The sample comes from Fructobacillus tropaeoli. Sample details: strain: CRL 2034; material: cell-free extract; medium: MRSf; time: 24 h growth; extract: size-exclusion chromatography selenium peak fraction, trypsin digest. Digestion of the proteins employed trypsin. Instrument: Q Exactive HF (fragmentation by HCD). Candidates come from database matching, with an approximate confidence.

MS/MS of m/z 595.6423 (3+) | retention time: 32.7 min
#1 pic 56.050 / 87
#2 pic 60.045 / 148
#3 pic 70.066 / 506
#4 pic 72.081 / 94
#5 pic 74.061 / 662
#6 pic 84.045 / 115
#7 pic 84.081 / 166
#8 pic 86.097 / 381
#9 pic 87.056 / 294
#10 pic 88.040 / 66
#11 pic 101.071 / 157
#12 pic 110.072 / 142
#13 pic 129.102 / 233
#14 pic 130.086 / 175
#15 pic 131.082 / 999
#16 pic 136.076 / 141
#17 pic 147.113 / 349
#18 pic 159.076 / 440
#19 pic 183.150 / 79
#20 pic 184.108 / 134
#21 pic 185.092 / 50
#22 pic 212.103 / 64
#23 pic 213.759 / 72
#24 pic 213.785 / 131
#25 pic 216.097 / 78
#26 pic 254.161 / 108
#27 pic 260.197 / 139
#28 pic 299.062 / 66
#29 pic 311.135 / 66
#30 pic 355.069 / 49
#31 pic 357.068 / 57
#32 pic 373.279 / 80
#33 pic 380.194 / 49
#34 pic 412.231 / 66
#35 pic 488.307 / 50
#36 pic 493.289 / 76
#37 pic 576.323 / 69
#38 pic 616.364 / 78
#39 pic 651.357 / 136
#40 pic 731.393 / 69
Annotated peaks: 147.113 [y1], 74.061 [y1^2], 260.197 [y2], 373.279 [y3], 488.307 [y4], 616.364 [y5], 731.393 [y6], 159.076 [b2], 412.231 [b4], 651.357 [b7], 129.102 [y1-H2O], 130.086 [y1-NH3], 60.045 [a1], 131.082 [a2], 216.097 [int(TN)], 254.161 [int(PR)], 493.289 [int(PRPAA)], 70.066 [immonium P], 84.045 [immonium Q-NH3], 84.081 [immonium K-NH3], 86.097 [immonium L/I], 87.056 [immonium N], 88.040 [immonium D], 101.071 [immonium Q]
Ranking:
- SAPRPAATTNSDQDLLK	99%
Mods: none; Calculated mass: 1783.9064 Da; Cleavages seen: 9 of 16; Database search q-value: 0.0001; Protein: Contains Zn-binding and two AraC-type DNA-binding domains (AdaA) (FTRO_0041380, A0A3F3H387); Residues whose order the peaks leave open: S1-A2, P3-R4, P5-A7, T8-S11